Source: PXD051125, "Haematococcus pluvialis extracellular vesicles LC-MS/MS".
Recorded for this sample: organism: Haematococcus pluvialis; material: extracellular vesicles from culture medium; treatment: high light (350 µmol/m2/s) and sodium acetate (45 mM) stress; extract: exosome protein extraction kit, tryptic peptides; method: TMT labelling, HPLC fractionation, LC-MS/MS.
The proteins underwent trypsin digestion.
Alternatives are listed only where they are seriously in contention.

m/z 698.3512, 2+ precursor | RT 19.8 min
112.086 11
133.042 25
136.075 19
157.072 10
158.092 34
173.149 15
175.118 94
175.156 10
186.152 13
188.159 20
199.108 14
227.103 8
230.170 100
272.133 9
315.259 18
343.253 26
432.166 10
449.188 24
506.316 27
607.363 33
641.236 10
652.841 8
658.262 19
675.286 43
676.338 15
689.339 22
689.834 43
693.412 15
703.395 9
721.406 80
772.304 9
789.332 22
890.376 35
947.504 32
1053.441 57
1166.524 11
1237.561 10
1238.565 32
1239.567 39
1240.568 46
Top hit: [TMT6plex]-LYTNPEC[Carbamidomethyl]NR
Confidence: 0.99
Lower-ranked matches: nothing close
Precursor error: +4.5 ppm
Matched intensity: 78%
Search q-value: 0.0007
Observed mass: 1394.688 Da
Explained peaks: 175.12 y1, 449.19 y3, 675.29 y5, 789.33 y6, 890.38 y7, 1053.44 y8, 343.25 b1, 506.32 b2, 607.36 b3, 721.41 b4, 947.50 b6, 158.09 y1-NH3, 272.13 y2-NH3, 432.17 y3-NH3, 658.26 y5-NH3, 772.30 y6-NH3, 703.40 b4-H2O, 315.26 a1, 693.41 a4, 689.34 prec-H2O²⁺, 689.83 prec-NH3²⁺, 199.11 int PE-CO, 227.10 int PE, 112.09 R-NH3 immonium, 133.04 C(cam) immonium, 136.08 Y immonium, 230.17 intact tag